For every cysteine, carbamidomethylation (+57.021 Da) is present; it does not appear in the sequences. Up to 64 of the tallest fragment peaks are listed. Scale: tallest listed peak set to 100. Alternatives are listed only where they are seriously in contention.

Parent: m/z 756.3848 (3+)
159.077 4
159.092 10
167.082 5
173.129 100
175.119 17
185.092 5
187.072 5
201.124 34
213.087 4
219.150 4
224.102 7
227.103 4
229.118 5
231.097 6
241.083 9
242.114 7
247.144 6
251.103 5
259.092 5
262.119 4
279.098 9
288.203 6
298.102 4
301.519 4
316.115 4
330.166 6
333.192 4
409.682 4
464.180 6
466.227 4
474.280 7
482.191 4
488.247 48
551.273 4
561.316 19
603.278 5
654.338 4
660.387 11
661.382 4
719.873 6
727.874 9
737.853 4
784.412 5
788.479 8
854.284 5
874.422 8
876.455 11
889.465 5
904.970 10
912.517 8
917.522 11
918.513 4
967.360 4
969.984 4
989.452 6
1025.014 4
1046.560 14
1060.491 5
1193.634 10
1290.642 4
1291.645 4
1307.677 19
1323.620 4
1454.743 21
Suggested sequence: TVEEGPSLFNFEEKVSWLR
Confidence in the match: 0.99
Other candidates: -
Mods: none
Chemical formula: C104H155N25O32
Monoisotopic mass: 2266.1270 Da
Error: +2.5 ppm
Source protein: DUF4287 domain-containing protein (OGH68_14180, A0ABY6I9V4)
Protein positions: 31-49
Taxon: Streptomyces peucetius
Measured neutral mass: 2266.133 Da
Order not shown by the fragments: T1-V2, P6-S7
Peak identities: 159.08 internal EG-CO, 159.09 Imm-W, 167.08 internal PS-H2O, 173.13 a2, 175.12 y1, 185.09 internal PS, 187.07 internal EG, 201.12 b2, 224.10 internal GPS-H2O, 229.12 internal VE, 231.10 internal EE-CO, 241.08 internal EE-H2O, 242.11 internal GPS, 259.09 internal EE, 262.12 internal FN, 288.20 y2, 298.10 internal EEG-H2O, 316.12 internal EEG, 330.17 b3, 474.28 y3, 561.32 y4, 654.34 y10++, 660.39 y5, 727.87 y11++, 784.41 y12++, 788.48 y6, 876.46 y14++, 904.97 y15++, 917.52 y7, 1025.01 y17-H2O++, 1046.56 y8, 1193.63 y9, 1290.64 y10-NH3, 1291.65 y10-NH3 isotope, 1307.68 y10, 1454.74 y11

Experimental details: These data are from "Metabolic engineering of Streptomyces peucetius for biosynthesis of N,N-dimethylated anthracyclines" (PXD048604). Species of origin: Streptomyces peucetius subsp. caesius. The proteins were cleaved with trypsin. Fragmentation by HCD; spectra measured on Q Exactive HF.